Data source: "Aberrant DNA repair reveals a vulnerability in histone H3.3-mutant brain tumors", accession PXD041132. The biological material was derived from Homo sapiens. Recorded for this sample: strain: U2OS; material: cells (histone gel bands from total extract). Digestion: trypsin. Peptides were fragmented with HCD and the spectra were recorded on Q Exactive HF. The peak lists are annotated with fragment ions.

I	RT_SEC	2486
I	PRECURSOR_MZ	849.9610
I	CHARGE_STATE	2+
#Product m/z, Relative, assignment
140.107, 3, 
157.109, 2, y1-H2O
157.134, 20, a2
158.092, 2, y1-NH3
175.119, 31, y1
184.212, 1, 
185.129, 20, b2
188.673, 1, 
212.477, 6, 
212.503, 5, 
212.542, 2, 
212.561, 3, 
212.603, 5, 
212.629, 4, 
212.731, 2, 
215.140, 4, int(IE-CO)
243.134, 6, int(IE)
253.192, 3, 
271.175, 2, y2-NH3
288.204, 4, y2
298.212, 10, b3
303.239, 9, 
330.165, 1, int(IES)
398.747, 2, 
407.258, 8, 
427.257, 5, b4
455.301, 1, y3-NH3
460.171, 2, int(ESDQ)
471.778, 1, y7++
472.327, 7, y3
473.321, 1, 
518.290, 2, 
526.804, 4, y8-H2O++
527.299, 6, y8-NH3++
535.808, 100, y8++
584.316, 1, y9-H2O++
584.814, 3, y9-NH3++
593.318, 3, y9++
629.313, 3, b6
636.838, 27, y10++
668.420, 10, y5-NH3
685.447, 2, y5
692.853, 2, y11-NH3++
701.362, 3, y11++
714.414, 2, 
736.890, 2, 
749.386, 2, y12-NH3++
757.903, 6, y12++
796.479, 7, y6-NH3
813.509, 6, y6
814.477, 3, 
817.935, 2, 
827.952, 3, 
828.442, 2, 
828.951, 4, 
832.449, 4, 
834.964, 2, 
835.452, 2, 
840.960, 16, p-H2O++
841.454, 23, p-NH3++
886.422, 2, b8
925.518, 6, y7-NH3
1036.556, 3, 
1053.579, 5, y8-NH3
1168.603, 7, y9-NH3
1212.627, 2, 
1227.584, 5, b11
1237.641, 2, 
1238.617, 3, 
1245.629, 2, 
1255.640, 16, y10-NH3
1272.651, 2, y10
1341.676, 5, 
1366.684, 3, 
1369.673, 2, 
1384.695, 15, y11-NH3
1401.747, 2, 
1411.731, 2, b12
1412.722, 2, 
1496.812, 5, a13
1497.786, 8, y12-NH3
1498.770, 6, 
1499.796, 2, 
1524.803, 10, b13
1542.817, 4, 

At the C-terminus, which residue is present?
Arginine, written R.

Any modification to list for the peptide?
Yes, list propionylation on K12.

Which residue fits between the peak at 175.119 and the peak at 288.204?
The difference is 113.085, which corresponds to leucine or isoleucine (L/I), residue mass 113.084.

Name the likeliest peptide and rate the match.
AIIESDQEQGRK(+56.03)LR
Confidence: 0.90

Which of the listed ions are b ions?
b2, b3, b4, b6, b8, b11, b12 and b13.

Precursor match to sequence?
m/z calculated: 849.9603. Resulting error: +0.8 ppm.